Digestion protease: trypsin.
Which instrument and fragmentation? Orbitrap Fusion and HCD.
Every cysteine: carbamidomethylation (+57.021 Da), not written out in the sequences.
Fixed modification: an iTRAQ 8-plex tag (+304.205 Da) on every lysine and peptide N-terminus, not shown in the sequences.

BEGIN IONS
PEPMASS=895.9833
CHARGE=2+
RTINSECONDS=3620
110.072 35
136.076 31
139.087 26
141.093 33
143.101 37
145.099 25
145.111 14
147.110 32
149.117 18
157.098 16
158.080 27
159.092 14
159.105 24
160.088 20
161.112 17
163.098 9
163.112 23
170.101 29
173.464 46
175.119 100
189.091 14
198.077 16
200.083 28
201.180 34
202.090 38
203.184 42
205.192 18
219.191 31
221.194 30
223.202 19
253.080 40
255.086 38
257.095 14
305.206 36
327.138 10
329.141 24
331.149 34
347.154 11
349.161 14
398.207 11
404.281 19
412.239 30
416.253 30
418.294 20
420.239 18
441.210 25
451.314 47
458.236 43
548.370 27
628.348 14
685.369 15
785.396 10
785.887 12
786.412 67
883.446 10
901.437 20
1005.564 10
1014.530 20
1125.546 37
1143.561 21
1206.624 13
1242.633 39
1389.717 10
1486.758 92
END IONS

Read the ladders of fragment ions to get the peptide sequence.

The precursor ion at m/z 895.9833 carries charge 2+, so its neutral mass is 1789.952 Da.

y ladder as read from the C-terminus, with water plus a proton (19.018) as the base:
y1 175.119: +156.101 = R
y 458.236: +283.117 = a gap, perhaps P + W
y 685.369: +227.133 = a gap, perhaps A + R, or L/I + N, or Q + V
y 786.412: +101.043 = T
y 901.437: +115.025 = D
y 1014.530: +113.093 = L/I
y 1143.561: +129.031 = E
y 1242.633: +99.072 = V
y 1389.717: +147.084 = F
The gap from the last y ion to the whole peptide (MH+) is 401.24, which corresponds to P with the terminal +304.21

What the steps support is PFVELDT[227.133][283.117]R; they leave the rest open. L is written for L/I.

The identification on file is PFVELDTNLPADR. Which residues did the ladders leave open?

The gap of 227.133 is NL, calculated 227.127.
The gap of 283.117 is PAD, calculated 283.117.
Peptide mass: 1789.952 Da (calculated).

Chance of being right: 99%
Annotated peaks:
* 175.119 = y1
* 458.236 = y4
* 685.369 = y6
* 786.412 = y7
* 901.437 = y8
* 1014.530 = y9
* 1143.561 = y10
* 1242.633 = y11
* 1389.717 = y12
* 1005.564 = b6
* 441.210 = y4-NH3
* 1125.546 = y10-H2O